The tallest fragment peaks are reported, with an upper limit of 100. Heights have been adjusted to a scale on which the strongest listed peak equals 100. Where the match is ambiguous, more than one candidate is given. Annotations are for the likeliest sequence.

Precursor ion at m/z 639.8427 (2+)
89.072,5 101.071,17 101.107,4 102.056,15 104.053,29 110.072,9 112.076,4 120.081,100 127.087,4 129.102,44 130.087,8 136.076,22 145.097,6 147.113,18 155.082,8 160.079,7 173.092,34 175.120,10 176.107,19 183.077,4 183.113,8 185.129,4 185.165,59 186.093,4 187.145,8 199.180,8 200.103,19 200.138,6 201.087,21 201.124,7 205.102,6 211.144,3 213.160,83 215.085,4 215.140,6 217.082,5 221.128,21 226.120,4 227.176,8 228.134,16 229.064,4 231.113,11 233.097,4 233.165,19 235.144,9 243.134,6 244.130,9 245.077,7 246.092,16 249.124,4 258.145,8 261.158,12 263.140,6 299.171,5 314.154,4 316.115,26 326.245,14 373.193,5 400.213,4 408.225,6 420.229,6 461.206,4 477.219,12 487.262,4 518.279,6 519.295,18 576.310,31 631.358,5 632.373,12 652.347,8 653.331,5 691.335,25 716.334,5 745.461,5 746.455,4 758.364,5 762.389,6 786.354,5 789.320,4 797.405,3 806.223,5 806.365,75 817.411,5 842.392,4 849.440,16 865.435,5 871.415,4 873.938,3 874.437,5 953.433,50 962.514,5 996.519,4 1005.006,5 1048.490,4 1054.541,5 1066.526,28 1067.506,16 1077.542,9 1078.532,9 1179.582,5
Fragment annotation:
175.120 → y1
519.295 → y5
576.310 → y6
691.335 → y7
806.365 → y8
953.433 → y9
477.219 → y9 2+
1066.526 → y10
1179.582 → y11
213.160 → b2
326.245 → b3
1048.490 → y10-H2O
185.165 → a2
183.113 → int(VT-H2O)
199.180 → int(LL-CO)
201.124 → int(VT)
226.120 → int(GSV-H2O)
227.176 → int(LL)
233.165 → int(LF-CO)
244.130 → int(GSV)
258.145 → int(VTG)
261.158 → int(LF)
120.081 → imm(F)
Hits:
- VLLFN[Deamidated]DGSVTGR, probability 99%
Backbone bonds with an ion: 8 of 11
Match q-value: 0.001
From protein: phosphoenolpyruvate carboxykinase (ATP) (ANACAC_02536, B0MFK0)
Taxon: Anaerostipes caccae
Order not shown by the fragments: S8-G11

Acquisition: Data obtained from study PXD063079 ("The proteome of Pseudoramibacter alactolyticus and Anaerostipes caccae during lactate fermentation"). The study covers Anaerostipes caccae and Pseudoramibacter alactolyticus. Sample conditions: material: cells; time: mid-exponential phase. The sample was digested using trypsin. The mass spectrometer used was Q Exactive, with HCD as the fragmentation method.